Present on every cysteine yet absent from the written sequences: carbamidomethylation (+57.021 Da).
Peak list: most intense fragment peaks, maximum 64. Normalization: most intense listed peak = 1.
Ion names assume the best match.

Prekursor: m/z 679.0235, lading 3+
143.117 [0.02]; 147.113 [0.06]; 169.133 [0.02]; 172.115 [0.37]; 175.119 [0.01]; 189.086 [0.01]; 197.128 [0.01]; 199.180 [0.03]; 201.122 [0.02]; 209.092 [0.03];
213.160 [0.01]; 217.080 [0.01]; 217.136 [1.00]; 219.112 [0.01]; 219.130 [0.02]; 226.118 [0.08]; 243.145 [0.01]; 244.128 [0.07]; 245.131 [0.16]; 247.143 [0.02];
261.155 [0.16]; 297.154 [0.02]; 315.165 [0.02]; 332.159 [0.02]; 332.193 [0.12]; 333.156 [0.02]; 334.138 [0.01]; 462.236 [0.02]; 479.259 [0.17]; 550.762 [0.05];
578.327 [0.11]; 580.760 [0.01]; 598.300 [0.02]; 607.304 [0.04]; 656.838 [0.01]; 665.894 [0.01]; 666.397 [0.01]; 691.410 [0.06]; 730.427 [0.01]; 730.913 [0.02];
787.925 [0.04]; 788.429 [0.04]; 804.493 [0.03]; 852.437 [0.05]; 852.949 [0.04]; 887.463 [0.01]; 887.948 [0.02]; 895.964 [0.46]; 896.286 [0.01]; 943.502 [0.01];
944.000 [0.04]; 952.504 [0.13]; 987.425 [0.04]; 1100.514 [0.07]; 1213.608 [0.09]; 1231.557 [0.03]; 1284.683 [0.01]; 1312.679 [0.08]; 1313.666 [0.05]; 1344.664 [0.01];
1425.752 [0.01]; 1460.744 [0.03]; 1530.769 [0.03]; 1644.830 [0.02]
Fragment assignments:
- 147.11: y1
- 189.09: internal SE-CO
- 201.12: internal LS
- 213.16: internal LV
- 217.08: internal SE
- 217.14: a2
- 219.11: internal FA
- 243.15: y2-H2O
- 244.13: y2-NH3
- 245.13: b2
- 247.14: internal VF
- 261.16: y2
- 315.17: y3-NH3
- 332.16: b3
- 332.19: y3
- 333.16: internal FAN
- 462.24: y4-NH3
- 479.26: y4
- 578.33: y5
- 580.76: b10 2+
- 665.89: y12 2+
- 666.40: y12 2+ iso1
- 691.41: y6
- 787.93: y14 2+
- 788.43: y14 2+ iso1
- 804.49: y7
- 852.44: b15 2+
- 887.46: y16-NH3 2+
- 887.95: b16 2+
- 895.96: y16 2+
- 943.50: y17-H2O 2+
- 944.00: y17-NH3 2+
- 952.50: y17 2+
- 1231.56: b11
Rank 1: MLSEDELRDAALLVFANK (prob. 0.99)
Molecular formula: C89H147N23O29S; Precursor error: +1.5 ppm; Matched intensity: 71%; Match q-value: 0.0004; Protein match: ADP-ribosylation factor (TRIADDRAFT_63238, B3RQZ1); Protein positions: 110-127; Order not fixed by the main ion series: D5-E6, L7-A10

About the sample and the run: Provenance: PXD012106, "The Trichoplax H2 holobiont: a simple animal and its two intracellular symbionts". This one is from Trichoplax sp. H2. Recorded for this sample: material: whole animals. The digest was prepared with trypsin. MS instrument: Q Exactive | fragmentation: HCD.